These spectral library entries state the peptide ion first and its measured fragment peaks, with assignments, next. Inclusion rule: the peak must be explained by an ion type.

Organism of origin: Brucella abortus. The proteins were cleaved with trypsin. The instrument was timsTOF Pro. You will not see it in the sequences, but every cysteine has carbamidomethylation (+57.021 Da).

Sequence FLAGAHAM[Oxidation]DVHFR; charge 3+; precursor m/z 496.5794
322.189	60	y2
408.203	37	b8++
446.210	63	y7++
459.252	22	y3
460.252	100	b5
506.233	35	b10-H2O++
558.322	42	y4
614.295	94	y11++
670.837	38	y12++
891.412	52	y7
Conf.: 99%

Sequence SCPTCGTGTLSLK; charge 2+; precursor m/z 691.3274
248.070	2	b2
347.228	1	y3
558.789	2	y11-H2O++
559.291	3	y11-NH3++
588.190	1	b5-H2O
618.385	3	y6
647.802	3	y12++
682.326	2	precursor-H2O++
682.816	2	precursor-NH3++
719.428	2	y7
776.453	9	y8
936.486	9	y9
1037.527	6	y10
1116.582	3	y11-H2O
1134.584	100	y11
1276.603	1	y12-H2O
1381.639	6	precursor
Conf.: 99%

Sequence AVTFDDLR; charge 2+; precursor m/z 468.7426
288.202	54	y2
378.131	6	internal-FDD
403.225	9	y3
459.731	6	precursor-H2O++
518.259	55	y4
631.268	5	b6-H2O
665.324	69	y5
766.373	100	y6
865.444	4	y7
Conf.: 99%

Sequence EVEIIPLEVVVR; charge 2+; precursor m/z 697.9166
211.110	3	b2-H2O
229.122	2	b2
330.162	1	a3
340.151	12	b3-H2O
358.161	20	b3
406.256	12	y7++
443.251	2	a4
453.234	3	b4-H2O
462.798	3	y8++
471.243	26	b4
472.329	3	y4
556.330	4	a5
583.355	1	y5-H2O
584.336	4	b5
714.449	5	y6
793.493	2	y7-H2O
811.504	100	y7
924.587	29	y8
1037.678	7	y9
1166.709	1	y10
1167.708	1	y10 13C
Conf.: 99%